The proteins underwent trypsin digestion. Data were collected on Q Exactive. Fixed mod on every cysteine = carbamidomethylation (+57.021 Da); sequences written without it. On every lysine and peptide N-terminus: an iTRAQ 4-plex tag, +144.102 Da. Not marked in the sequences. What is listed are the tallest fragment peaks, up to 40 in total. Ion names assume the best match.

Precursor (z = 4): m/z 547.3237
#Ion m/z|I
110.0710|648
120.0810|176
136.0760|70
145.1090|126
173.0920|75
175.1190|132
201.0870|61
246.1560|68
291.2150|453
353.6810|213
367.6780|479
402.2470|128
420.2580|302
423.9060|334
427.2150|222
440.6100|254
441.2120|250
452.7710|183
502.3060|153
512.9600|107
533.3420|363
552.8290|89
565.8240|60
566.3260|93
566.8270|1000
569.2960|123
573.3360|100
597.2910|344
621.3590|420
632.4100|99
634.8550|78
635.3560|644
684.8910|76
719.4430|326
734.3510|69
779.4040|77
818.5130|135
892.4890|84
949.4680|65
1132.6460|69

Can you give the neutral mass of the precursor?
2185.266 Da; that is (m/z − 1.00728) times 4.

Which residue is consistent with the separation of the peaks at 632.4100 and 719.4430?
Subtraction gives 87.0330, which matches the residue mass of serine (S) (87.0320).

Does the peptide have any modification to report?
No, none.

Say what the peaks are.
y1 +K 291.2150, y2 +E 420.2580, y3 +L 533.3420, y4 +V 632.4100, y5 +S 719.4430, y6 +V 818.5130, b1 +T 246.1560, b6^2 452.7710, b7^2 +V 502.3060, b8 +E 1132.6460, b8^2 566.8270, b9^2 +H 635.3560, b9^3 423.9060, b10^2 +V 684.8910, y2-H2O 402.2470, H immonium 110.0710, cleaved tag 145.1090

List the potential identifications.
  TGETVKVEHVVSVLEK | 99%

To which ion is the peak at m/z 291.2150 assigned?
m/z 291.2150, ion y1, the last residue (K), charge 1+.

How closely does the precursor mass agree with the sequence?
The theoretical m/z is 547.3244, which gives an error of -1.2 ppm.